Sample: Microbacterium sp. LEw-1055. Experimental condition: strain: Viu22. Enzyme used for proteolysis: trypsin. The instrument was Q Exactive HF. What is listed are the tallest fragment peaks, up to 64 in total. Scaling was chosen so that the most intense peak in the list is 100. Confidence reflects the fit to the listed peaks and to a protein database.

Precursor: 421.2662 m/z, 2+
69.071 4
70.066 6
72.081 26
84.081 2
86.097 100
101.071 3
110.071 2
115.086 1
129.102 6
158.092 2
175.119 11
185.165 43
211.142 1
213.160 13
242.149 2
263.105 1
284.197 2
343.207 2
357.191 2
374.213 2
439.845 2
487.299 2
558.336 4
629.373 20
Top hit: IVAALQAR
Reliability: 99%
Other contenders: n/a
Mods: none; Formula: C37H68N12O10; Calculated mass: 840.5181 Da; Matched intensity: 89%; Bond coverage: 5 of 7; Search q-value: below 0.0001; Precursor neutral mass: 840.518 Da; Stretches of unproven order: I1-V2, Q6-A7
Annotated peaks: immonium L/I 86.097, a2 185.165, immonium V 72.081, y6 629.373, b2 213.160, y1 175.119, y5 558.336, immonium Q 101.071, LQ internal 242.149, y4 487.299, y1-NH3 158.092, b3 284.197, y3-NH3 357.191, y3 374.213